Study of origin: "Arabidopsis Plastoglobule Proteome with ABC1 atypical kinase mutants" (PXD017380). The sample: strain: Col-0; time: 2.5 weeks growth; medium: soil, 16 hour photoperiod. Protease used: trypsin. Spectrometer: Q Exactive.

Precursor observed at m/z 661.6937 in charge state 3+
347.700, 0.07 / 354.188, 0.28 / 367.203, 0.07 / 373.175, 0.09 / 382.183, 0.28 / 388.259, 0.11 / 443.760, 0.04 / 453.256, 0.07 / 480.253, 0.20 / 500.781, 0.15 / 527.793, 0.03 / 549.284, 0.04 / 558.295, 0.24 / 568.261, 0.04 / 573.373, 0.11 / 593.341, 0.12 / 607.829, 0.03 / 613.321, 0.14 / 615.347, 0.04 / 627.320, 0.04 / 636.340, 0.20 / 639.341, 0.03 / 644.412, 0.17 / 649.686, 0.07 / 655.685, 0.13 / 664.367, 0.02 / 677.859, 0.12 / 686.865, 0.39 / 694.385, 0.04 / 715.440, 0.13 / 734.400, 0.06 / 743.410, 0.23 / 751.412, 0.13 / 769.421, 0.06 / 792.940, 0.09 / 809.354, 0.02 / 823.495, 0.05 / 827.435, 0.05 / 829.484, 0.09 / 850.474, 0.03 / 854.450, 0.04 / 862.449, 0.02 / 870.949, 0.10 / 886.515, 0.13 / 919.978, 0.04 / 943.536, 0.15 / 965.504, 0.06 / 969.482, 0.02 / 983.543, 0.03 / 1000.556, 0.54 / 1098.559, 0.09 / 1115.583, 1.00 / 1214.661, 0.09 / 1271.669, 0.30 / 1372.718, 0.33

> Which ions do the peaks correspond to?
y4	388.259
y5	573.373
y6	644.412
y7	715.440
y8	829.484
y9	886.515
y9^2	443.760
y10	943.536
y11	1000.556
y11^2	500.781
y12	1115.583
y12^2	558.295
y13	1214.661
y13^2	607.829
y14	1271.669
y14^2	636.340
y15	1372.718
y15^2	686.865
y16^2	743.410
y17^2	792.940
b9	769.421
b20^2	862.449
y12-17	1098.559
y12-18^2	549.284
y15-18^2	677.859
y16-18^2	734.400
b6-18	480.253
b7-18	593.341
b8-18	694.385
b9-18	751.412
b10-18	850.474
b11-18	965.504
precursor-18^3	655.685
internal-TGVD	373.175

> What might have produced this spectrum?
QGGGVVITGVDGGGNAAK[Carbamidomethyl]AGLK
Reliability: 0.90

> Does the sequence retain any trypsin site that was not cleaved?
None.

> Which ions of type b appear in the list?
b9 and b20.